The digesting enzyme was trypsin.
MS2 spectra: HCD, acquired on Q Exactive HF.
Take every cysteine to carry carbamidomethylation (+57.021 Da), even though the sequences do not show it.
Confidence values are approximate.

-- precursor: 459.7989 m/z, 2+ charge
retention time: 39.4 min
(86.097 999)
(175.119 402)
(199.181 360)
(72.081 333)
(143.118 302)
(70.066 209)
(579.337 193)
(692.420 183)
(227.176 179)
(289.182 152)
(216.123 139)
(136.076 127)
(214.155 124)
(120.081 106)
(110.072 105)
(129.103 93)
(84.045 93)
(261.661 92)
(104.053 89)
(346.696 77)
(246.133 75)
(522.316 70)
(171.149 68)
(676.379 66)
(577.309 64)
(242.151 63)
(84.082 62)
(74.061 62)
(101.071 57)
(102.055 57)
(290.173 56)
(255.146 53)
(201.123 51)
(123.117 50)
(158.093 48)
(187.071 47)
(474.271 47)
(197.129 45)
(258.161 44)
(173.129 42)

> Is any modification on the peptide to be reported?
Modifications to report: none.

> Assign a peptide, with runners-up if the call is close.
LLLGPLHR
P(correct): 98%

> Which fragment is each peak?
70.066 immonium P | 86.097 immonium L/I | 110.072 immonium H | 158.093 y1-NH3 | 175.119 y1 | 199.181 a2 | 227.176 b2 | 261.661 y4^2 | 290.173 y5^2 | 522.316 y4 | 579.337 y5 | 692.420 y6

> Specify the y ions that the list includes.
y1, y4, y5 and y6.

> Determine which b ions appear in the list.
b2.

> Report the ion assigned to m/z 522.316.
The ion y4 accounts for m/z 522.316: the last 4 residues (PLHR), charge 1+.